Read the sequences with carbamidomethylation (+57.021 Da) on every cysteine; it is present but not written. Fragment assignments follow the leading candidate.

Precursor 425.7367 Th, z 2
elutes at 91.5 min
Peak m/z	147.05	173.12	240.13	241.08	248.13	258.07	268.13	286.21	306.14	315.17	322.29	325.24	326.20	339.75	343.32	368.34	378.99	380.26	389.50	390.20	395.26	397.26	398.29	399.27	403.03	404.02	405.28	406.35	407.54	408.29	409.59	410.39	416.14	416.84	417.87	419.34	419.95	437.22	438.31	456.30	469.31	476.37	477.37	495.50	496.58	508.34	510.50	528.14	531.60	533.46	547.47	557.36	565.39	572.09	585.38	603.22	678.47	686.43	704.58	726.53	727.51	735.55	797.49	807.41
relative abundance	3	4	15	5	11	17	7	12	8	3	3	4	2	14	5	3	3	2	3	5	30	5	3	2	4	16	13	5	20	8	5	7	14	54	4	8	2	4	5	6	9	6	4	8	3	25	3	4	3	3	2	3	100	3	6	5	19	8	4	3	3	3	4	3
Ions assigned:
- y2 +TK, 248.13
- y3 +F, 395.26
- y4 +L, 508.34
- y5 +G, 565.39
- y6 +L, 678.47
- y6^2+, 339.75
- y7 +G, 735.55
- b2 +N[+0.9840]G, 173.12
- b3 +L, 286.21
- b4 +G, 343.32
- b5 +L, 456.30
- y5-18, 547.47
- b3-18, 268.13
- b4-18, 325.24
- b5-18, 438.31
- b6-18, 585.38
- b7-18, 686.43
- a3, 258.07
- a4, 315.17
- precursor-18^2+, 416.84
Best candidate: N[+0.9840]GLGLFTK
Confidence in the match: confident
Also possible: none
Modifications: deamidation on N1 | Elemental formula: C39H63N9O12 | Monoisotopic mass: 849.4596 Da | Explained intensity: 58% | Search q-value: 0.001 | From protein: Signal peptidase I S (sipS, P28628) | Precursor neutral mass: 849.459 Da | Order not fixed by the main ion series: T7-K8

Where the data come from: The sample analysed here came from Bacillus subtilis subsp. subtilis str. 168. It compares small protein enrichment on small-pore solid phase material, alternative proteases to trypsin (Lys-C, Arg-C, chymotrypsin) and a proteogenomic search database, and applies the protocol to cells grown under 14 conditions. Sample details: strain: 168 trp+; material: cells; extract: trypsin digest; method: LTQ Orbitrap Elite, CID. The digest was prepared with trypsin. The peptide ions were fragmented by CID. MS2 resolution: low (0.5 m/z tolerance).